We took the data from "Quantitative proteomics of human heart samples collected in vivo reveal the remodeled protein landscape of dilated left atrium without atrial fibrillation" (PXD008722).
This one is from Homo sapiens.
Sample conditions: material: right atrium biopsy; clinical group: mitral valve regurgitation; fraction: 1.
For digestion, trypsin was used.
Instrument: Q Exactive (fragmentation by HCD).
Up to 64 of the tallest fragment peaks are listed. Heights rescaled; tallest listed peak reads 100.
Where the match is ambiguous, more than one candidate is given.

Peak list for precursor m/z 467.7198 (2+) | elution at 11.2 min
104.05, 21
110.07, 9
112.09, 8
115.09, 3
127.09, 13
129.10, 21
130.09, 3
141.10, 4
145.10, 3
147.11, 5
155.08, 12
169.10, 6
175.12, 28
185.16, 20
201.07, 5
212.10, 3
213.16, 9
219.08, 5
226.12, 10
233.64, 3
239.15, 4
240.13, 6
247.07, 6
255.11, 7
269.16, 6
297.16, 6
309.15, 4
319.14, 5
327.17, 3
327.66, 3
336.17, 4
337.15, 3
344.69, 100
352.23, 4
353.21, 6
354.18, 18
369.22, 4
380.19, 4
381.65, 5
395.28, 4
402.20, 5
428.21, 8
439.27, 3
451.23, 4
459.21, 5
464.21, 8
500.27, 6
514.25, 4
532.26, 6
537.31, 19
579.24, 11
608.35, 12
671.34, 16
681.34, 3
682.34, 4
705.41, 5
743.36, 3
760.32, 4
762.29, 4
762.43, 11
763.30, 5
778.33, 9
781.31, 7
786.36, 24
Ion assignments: 175.12 y1 +R, 344.69 y5^2, 402.20 y6^2 +D, 247.07 b2 +MD, 760.32 b6, 500.27 y3-17, 671.34 y5-17, 336.17 y5-17^2, 786.36 y6-17, 219.08 a2, 459.21 prec-17^2, 514.25 int GNWR, 104.05 immonium M, 112.09 immonium R-17
Assignment: MDGNWRR
Estimated probability: 0.70
Observed mass: 933.425 Da